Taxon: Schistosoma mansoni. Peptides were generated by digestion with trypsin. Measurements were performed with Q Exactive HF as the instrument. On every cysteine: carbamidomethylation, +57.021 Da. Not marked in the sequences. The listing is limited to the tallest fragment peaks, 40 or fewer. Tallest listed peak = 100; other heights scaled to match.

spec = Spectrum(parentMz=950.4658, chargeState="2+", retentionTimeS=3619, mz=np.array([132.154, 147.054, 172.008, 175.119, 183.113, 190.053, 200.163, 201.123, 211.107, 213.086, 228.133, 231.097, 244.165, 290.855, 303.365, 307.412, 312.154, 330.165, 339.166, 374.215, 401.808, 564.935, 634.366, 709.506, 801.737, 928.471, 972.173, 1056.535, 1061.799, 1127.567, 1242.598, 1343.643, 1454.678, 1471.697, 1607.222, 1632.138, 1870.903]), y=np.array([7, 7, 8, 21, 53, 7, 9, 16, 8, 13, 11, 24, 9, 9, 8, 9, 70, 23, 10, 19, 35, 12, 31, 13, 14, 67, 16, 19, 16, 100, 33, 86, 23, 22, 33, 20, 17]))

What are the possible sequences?
VTEVQTDAQYMFLAQR
Probability: 99%

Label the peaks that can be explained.
175.119  y1
183.113  b2-H2O
201.123  b2
213.086  internal-TE-H2O
228.133  internal-VQ
231.097  internal-TE
312.154  b3-H2O
330.165  b3
374.215  y3
634.366  y5
928.471  y7
1056.535  y8
1127.567  y9
1242.598  y10
1343.643  y11
1454.678  y12-NH3
1471.697  y12

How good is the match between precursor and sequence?
Calculated m/z 950.4671 implies an error of -1.4 ppm.

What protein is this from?
Spectrin beta chain (A0A3Q0KNV9), residues 1133 to 1148.